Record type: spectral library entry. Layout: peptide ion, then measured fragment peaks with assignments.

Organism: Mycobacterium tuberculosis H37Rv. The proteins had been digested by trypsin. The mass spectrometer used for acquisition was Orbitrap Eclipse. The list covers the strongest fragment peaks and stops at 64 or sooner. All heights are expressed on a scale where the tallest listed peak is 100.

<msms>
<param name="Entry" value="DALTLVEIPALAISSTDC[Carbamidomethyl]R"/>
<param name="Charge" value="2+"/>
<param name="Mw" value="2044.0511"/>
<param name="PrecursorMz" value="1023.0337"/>
<mz>132.285 132.294 132.396 132.406 133.064 169.096 181.653 181.672 187.071 187.144 197.128 215.139 227.175 229.117 282.184 286.178 300.156 310.213 335.151 335.570 342.203 355.194 357.962 383.193 401.203 421.245 443.249 482.259 486.288 492.282 496.277 498.325 500.273 514.180 514.287 595.344 611.306 613.357 625.322 638.257 643.335 709.331 724.389 725.288 742.401 814.888 838.378 909.413 1014.995 1172.587 1190.584 1190.905 1279.144 1303.667 1432.712 1433.709 1531.787 1532.790 1533.764</mz>
<h>3 2 2 1 4 1 6 4 4 2 3 4 2 3 2 3 6 2 20 2 4 2 2 25 12 2 5 3 2 2 20 2 3 2 9 3 5 10 4 2 3 2 11 7 9 2 6 7 2 4 100 2 2 12 13 15 5 5 2</h>
<label>"" "" "" "" "" "int. PA" "" "" "b2" "int. LT-CO" "int. LT-H2O" "int. LT" "" "int. VE" "int. IPA" "int. ALT" "b3" "" "y2" "" "int. LVE" "" "" "b4-H2O" "b4" "" "int. TLVE" "" "" "" "b5-H2O" "" "" "" "b5" "b6-H2O" "" "b6" "" "y5" "y12-H2O++" "" "b7-H2O" "y6" "b7" "" "y7" "y8" "" "" "y11" "" "" "y12" "y13" "y13 iso1" "y14" "y14 iso1" ""</label>
</msms>
Probability correct: 0.99

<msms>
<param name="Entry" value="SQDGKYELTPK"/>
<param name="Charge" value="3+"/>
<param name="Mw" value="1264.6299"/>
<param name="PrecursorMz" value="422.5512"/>
<mz>110.071 120.081 126.055 129.102 130.086 136.076 143.118 147.113 157.134 158.092 164.035 171.113 173.092 175.119 181.061 186.124 196.145 197.092 197.129 199.071 201.087 216.098 226.155 232.141 242.150 244.166 250.645 265.119 274.188 283.140 293.114 300.156 301.188 303.178 345.215 357.185 366.186 374.215 394.173 401.534 406.197 412.184 446.235 458.301 464.209 472.215 489.242 500.283 507.245 557.235 575.250 581.294 587.343 593.260 602.327 629.327 673.363 700.361 704.289 706.364 732.394 744.400 750.403 789.381</mz>
<h>6 6 6 78 11 25 42 22 13 11 7 46 5 28 18 17 7 13 9 8 7 12 24 7 21 100 11 9 19 8 16 5 6 7 19 6 6 55 8 5 6 5 9 7 6 7 76 40 5 7 8 10 12 7 55 6 84 9 9 6 10 52 31 7</h>
<label>"" "" "" "y1-H2O" "y1-NH3" "imm(Y)" "" "y1" "" "" "" "" "" "" "" "" "" "" "" "b2-NH3" "" "b2" "y2-H2O" "" "" "y2" "" "" "" "" "" "" "" "" "y3" "" "" "" "" "" "int. YEL" "" "" "y4" "" "" "" "" "int. YELT" "" "" "y10-NH3++" "y5" "" "" "" "" "" "" "" "y6-H2O" "" "y6" ""</label>
</msms>
Probability correct: 0.99